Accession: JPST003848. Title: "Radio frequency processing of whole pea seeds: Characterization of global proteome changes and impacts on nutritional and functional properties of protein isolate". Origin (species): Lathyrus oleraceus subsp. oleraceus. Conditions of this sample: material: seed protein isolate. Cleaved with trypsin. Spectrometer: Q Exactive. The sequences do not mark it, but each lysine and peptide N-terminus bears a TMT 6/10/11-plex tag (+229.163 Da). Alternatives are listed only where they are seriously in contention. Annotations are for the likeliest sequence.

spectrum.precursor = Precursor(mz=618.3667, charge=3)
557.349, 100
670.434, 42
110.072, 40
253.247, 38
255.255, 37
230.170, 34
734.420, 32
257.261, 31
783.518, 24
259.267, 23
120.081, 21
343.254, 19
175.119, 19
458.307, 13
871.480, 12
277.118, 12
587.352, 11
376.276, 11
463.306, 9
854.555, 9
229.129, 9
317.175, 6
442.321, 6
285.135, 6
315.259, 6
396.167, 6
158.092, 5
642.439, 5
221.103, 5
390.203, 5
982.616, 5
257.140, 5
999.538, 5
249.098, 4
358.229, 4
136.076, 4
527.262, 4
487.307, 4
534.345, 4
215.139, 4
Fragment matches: y1 175.119, y4 458.307, y5 587.352, y6 734.420, y7 871.480, y8 999.538, b1 343.254, b2 442.321, b3 557.349, b4 670.434, b5 783.518, b6 854.555, b7 982.616, y1-NH3 158.092, y2-NH3 229.129, a1 315.259, a4 642.439, internal-HF-CO 257.140, internal-FE 277.118, internal-HF 285.135, internal-FEI 390.203, internal-HFEI 527.262, immonium H 110.072, immonium F 120.081, intact tag 230.170
Best hit: LVDILAQHFEIVAR
Est. probability: 99%
Share of listed intensity explained: 70%
Protein: Adenylosuccinate synthetase, chloroplastic (PURA, A0A9D5AYP6)
Measured neutral mass: 1852.078 Da
Order not fixed by the main ion series: I11-A13